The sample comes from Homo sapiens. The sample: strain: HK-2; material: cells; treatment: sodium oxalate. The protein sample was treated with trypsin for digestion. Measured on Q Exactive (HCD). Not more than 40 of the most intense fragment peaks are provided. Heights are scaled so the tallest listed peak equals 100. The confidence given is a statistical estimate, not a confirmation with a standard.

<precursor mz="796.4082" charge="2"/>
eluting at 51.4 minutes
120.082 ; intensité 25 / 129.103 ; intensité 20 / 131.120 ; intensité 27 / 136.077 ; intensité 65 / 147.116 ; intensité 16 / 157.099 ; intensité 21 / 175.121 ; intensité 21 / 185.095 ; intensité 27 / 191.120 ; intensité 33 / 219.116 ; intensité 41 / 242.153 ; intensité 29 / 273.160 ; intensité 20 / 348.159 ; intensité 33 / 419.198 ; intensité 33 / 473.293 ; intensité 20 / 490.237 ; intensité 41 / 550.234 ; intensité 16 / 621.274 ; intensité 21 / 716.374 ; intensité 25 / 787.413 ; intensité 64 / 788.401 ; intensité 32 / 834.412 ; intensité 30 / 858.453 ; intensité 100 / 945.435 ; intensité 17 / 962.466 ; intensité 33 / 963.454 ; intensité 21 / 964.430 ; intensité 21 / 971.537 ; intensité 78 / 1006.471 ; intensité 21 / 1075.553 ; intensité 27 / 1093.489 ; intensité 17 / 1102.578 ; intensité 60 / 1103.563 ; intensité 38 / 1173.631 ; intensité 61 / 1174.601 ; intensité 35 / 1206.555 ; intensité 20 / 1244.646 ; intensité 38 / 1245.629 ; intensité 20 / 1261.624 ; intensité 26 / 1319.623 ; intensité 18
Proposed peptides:
#1 SPYAAMLAAQDVAQR (firm)
Modifications: none | Chemical formula: C68H110N20O22S | Calculated monoisotopic mass: 1590.7824 Da | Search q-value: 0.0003 | Source protein: Small ribosomal subunit protein uS11 (RPS14, P62263) | Position in protein: 70-84 | Organism: Homo sapiens | Specificity: one end was not made by the enzyme | Order not fixed by the main ion series: S1-P2, Q10-D11, V12-Q14
Interpreted peaks: 858.453 y8, 971.537 y9, 136.077 imm. Y, 787.413 y7, 1173.631 y11, 1102.578 y10, 490.237 b5, 1244.646 y12, 419.198 b4, 348.159 b3, 185.095 b2, 716.374 y6, 157.099 a2, 175.121 y1, 621.274 b6, 473.293 y4